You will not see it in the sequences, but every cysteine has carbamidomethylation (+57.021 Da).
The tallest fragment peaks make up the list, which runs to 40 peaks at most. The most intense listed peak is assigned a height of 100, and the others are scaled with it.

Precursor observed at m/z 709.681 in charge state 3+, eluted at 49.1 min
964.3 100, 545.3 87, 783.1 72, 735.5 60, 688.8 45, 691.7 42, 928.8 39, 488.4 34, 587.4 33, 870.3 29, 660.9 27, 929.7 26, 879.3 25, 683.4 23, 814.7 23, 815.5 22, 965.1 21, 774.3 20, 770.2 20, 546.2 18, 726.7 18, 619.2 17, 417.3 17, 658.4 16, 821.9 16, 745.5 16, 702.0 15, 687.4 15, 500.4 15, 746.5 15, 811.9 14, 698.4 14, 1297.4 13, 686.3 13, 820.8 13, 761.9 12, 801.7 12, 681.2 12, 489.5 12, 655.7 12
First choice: SLAVEFDTFKDESLGDPTR 99%
Mods: none
Formula: C93H143N23O34
Theoretical neutral mass: 2126.0168 Da
Cleavages seen: 8 of 18
Protein's organism: Acanthamoeba castellanii
Peaks accounted for: 488.4: y4, 489.5: y4 M+1, 500.4: b5, 545.3: y5, 546.2: y5 M+1, 658.4: y6, 691.7: b12++, 726.7: b13-H2O++, 735.5: b13++, 745.5: y7, 783.1: b14-H2O++, 814.7: y14++, 820.8: b15++, 879.3: y15++, 928.8: y16++, 964.3: y17++

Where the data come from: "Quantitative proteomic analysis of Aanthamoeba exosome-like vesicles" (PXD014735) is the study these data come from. In terms of species, the sample is from Acanthamoeba castellanii. The digesting enzyme was trypsin. Fragmentation by CID; spectra measured on LTQ Orbitrap. Fragments were measured at unit resolution, so match them within 0.5 m/z.